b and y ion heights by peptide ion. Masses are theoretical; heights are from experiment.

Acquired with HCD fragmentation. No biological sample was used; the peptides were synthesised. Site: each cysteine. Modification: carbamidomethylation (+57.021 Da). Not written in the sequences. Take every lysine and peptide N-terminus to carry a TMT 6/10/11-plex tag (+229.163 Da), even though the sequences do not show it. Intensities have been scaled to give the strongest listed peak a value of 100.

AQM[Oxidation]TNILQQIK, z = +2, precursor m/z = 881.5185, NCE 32
301.207 : 39.0 (b1)
376.276 : 100.0 (y1)
429.266 : 40.0 (b2)
489.360 : 42.0 (y2)
576.301 : 11.0 (b3)
617.418 : 43.0 (y3)
677.349 : 6.0 (b4)
745.477 : 44.0 (y4)
791.392 : 18.0 (b5)
858.561 : 50.0 (y5)
904.476 : 24.0 (b6)
971.645 : 16.0 (y6)
1017.560 : 21.0 (b7)
1085.688 : 40.0 (y7)
1145.619 : 14.0 (b8)
1186.736 : 20.0 (y8)
1273.677 : 13.0 (b9)
1333.771 : 4.0 (y9)
1386.761 : 13.0 (b10)
1461.830 : 4.0 (y10)

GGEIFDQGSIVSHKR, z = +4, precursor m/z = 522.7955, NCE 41
175.119 : 13.0 (y1)
287.192 : 2.0 (b1)
335.222 : 2.0 (y3^2)
344.213 : 7.0 (b2)
378.738 : 9.0 (y4^2)
428.272 : 17.0 (y5^2)
473.256 : 100.0 (b3)
484.814 : 9.0 (y6^2)
528.330 : 12.0 (y7^2)
532.377 : 1.0 (y2)
556.841 : 51.0 (y8^2)
586.340 : 61.0 (b4)
620.870 : 19.0 (y9^2)
678.383 : 16.0 (y10^2)
733.408 : 7.0 (b5)
751.917 : 2.0 (y11^2)
756.468 : 4.0 (y4)
848.435 : 7.0 (b6)
855.536 : 3.0 (y5)

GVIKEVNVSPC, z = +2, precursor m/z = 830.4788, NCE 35
179.048 : 17.0 (y1)
276.101 : 80.0 (y2)
287.192 : 4.0 (b1)
363.133 : 17.0 (y3)
386.260 : 8.0 (b2)
493.326 : 23.0 (b5^2)
499.344 : 6.0 (b3)
542.860 : 20.0 (b6^2)
599.882 : 100.0 (b7^2)
649.416 : 55.0 (b8^2)
692.932 : 74.0 (b9^2)
741.458 : 2.0 (b10^2)
856.602 : 4.0 (b4)
985.645 : 9.0 (b5)
1084.713 : 6.0 (b6)
1161.614 : 2.0 (y8)
1198.756 : 16.0 (b7)
1274.698 : 1.0 (y9)
1297.824 : 10.0 (b8)
1384.856 : 10.0 (b9)

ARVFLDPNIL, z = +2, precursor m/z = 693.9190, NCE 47
132.102 : 4.0 (y1)
245.186 : 4.0 (y2)
301.207 : 9.0 (b1)
408.768 : 8.0 (b5^2)
457.308 : 12.0 (b2)
466.282 : 100.0 (b6^2)
514.808 : 9.0 (b7^2)
556.377 : 3.0 (b3)
571.830 : 4.0 (b8^2)
703.445 : 12.0 (b4)
816.529 : 9.0 (b5)
931.556 : 50.0 (b6)
1142.652 : 4.0 (b8)

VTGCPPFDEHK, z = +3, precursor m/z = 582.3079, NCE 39
257.171 : 29.0 (y2^2)
321.692 : 4.0 (y3^2)
329.239 : 23.0 (b1)
376.276 : 72.0 (y1)
379.206 : 5.0 (y4^2)
430.286 : 17.0 (b2)
452.740 : 3.0 (y5^2)
487.308 : 39.0 (b3)
501.266 : 10.0 (y6^2)
513.335 : 39.0 (y2)
549.793 : 15.0 (y7^2)
642.377 : 18.0 (y3)
647.338 : 100.0 (b4)
757.404 : 18.0 (y4)
904.473 : 7.0 (y5)
1001.525 : 8.0 (y6)
1098.578 : 2.0 (y7)
1103.539 : 3.0 (b8)
1232.582 : 1.0 (b9)

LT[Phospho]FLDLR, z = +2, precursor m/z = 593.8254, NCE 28
175.119 : 4.0 (y1)
288.203 : 100.0 (y2)
343.254 : 4.0 (b1)
403.230 : 2.0 (y3)
516.314 : 1.0 (y4)
524.268 : 5.0 (b2)
663.382 : 12.0 (y5)
784.421 : 2.0 (b4)
899.448 : 37.0 (b5)
1012.532 : 1.0 (b6)

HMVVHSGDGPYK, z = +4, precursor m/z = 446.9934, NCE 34
184.118 : 2.0 (b1^2)
249.638 : 1.0 (b2^2)
299.173 : 2.0 (b3^2)
318.700 : 7.0 (y3^2)
348.707 : 2.0 (b4^2)
364.853 : 6.0 (b8^3)
367.229 : 12.0 (b1)
376.276 : 100.0 (y1)
383.861 : 11.0 (b9^3)
416.212 : 2.0 (b10^3)
417.236 : 16.0 (b5^2)
460.752 : 10.0 (b6^2)
489.263 : 4.0 (b7^2)
498.270 : 13.0 (b2)
539.339 : 59.0 (y2)
546.777 : 24.0 (b8^2)
575.287 : 85.0 (b9^2)
597.338 : 15.0 (b3)
636.392 : 2.0 (y3)
693.413 : 1.0 (y4)
696.406 : 20.0 (b4)
833.465 : 2.0 (b5)

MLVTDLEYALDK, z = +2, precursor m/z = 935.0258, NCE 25
361.211 : 26.0 (b1)
376.276 : 100.0 (y1)
474.295 : 28.0 (b2)
491.303 : 17.0 (y2)
573.363 : 43.0 (b3)
604.387 : 12.0 (y3)
674.411 : 16.0 (b4)
675.424 : 18.0 (y4)
789.438 : 59.0 (b5)
838.487 : 26.0 (y5)
902.522 : 23.0 (b6)
967.530 : 16.0 (y6)
1031.564 : 26.0 (b7)
1080.614 : 43.0 (y7)
1194.628 : 15.0 (b8)
1195.641 : 16.0 (y8)
1265.665 : 17.0 (b9)
1296.688 : 42.0 (y9)
1378.749 : 11.0 (b10)
1395.757 : 22.0 (y10)
1493.776 : 56.0 (b11)
1508.841 : 15.0 (y11)

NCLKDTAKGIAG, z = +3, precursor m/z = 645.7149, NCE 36
344.213 : 11.4 (b1)
423.766 : 2.9 (y7^2)
487.797 : 14.3 (b4^2)
504.244 : 14.3 (b2)
545.310 : 100.0 (b5^2)
595.834 : 14.3 (b6^2)
631.352 : 25.7 (b7^2)
659.908 : 8.6 (y9^2)
674.440 : 17.1 (y5)
716.450 : 14.3 (y10^2)
745.477 : 14.3 (y6)
796.466 : 28.6 (y11^2)
838.492 : 8.6 (b9^2)
846.525 : 54.3 (y7)
961.552 : 17.1 (y8)
1089.613 : 11.4 (b5)

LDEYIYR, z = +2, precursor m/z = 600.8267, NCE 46
175.119 : 80.0 (y1)
338.182 : 13.0 (y2)
343.254 : 33.0 (b1)
451.266 : 6.0 (y3)
458.281 : 69.0 (b2)
587.324 : 100.0 (b3)
614.330 : 14.0 (y4)
743.372 : 25.0 (y5)
750.387 : 33.0 (b4)
858.399 : 5.0 (y6)